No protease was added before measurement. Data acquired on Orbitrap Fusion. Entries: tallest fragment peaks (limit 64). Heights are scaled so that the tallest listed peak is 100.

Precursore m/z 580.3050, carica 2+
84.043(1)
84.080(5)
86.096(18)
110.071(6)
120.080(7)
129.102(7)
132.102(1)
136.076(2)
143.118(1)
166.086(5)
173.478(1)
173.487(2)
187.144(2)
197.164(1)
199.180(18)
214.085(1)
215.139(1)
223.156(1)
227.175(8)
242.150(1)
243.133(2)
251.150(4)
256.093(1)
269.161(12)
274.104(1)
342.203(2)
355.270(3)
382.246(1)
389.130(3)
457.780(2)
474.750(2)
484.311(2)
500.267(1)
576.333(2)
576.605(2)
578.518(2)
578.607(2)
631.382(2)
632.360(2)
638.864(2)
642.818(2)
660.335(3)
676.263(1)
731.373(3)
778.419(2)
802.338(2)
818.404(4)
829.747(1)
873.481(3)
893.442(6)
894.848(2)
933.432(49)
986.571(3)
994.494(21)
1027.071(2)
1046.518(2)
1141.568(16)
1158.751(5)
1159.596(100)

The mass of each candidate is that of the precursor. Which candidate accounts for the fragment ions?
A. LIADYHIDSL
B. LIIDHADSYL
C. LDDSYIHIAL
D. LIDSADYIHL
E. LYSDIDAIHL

D: LIDSADYIHL.

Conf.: confident, 99%
Identified fragments:
| m/z | ion |
|---|---|
| 1159.60 | prec |
| 933.43 | y8 |
| 199.18 | a2 |
| 86.10 | Imm-L/I |
| 269.16 | y2 |
| 227.18 | b2 |
| 110.07 | Imm-H |
| 818.40 | y7 |
| 251.15 | y2-H2O |
| 389.13 | int(DSAD) |
| 660.34 | y5 |
| 731.37 | y6 |
| 342.20 | b3 |
| 1046.52 | y9 |
| 136.08 | Imm-Y |
| 274.10 | int(DSA) |
| 256.09 | int(DSA-H2O) |
| 382.25 | y3 |
| 132.10 | y1 |
| 500.27 | b5 |
Likely interfering peptide: KLIEFM(+15.99)DTF/2 at m/z 580.29, with y1 166.09, b3 355.27, b4 484.31, b5 631.38, y5 676.26, b6 778.42, b7 893.44, b8 994.49